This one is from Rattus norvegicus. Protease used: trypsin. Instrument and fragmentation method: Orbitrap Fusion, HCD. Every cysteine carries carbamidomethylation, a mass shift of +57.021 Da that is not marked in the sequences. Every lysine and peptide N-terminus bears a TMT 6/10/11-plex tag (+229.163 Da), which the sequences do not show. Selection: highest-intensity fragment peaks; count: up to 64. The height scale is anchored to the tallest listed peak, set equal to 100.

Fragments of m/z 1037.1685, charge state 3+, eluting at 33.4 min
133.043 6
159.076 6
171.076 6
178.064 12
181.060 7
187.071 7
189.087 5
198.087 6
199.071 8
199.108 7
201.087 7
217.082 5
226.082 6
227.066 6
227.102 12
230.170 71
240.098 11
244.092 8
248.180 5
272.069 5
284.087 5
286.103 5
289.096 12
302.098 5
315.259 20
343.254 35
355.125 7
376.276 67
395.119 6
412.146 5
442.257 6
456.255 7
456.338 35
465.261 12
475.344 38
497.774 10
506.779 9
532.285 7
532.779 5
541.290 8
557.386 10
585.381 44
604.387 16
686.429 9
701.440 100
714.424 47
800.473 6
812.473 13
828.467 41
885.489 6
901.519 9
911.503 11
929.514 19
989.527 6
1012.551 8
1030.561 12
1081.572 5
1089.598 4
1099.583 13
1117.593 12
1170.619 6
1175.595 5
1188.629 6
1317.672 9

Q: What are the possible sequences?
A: ILEENTTSAEASSEQDGECQPEVK (confidence 0.99)

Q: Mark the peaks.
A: 133.043 -> C(cam) immonium | 159.076 -> int(SA) | 171.076 -> int(TS-H2O) | 187.071 -> int(GE) | 189.087 -> int(TS) | 199.071 -> int(SE-H2O) | 199.108 -> int(PE-CO) | 201.087 -> int(AE) | 217.082 -> int(SE) | 226.082 -> int(EN-H2O) | 227.102 -> int(PE) | 230.170 -> whole tag | 244.092 -> int(EN) | 284.087 -> int(DGE-H2O) | 289.096 -> int(CQ) | 302.098 -> int(DGE) | 315.259 -> a1 | 343.254 -> b1 | 376.276 -> y1 | 456.338 -> b2 | 475.344 -> y2 | 557.386 -> a3 | 585.381 -> b3 | 604.387 -> y3 | 686.429 -> a4 | 701.440 -> y4 | 714.424 -> b4 | 800.473 -> a5 | 812.473 -> y5-NH3 | 828.467 -> b5 | 901.519 -> a6 | 911.503 -> b6-H2O | 929.514 -> b6 | 989.527 -> y6 | 1012.551 -> b7-H2O | 1030.561 -> b7 | 1089.598 -> a8 | 1099.583 -> b8-H2O | 1117.593 -> b8 | 1170.619 -> b9-H2O | 1175.595 -> y8 | 1188.629 -> b9 | 1317.672 -> b10

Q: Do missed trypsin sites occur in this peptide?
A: Zero.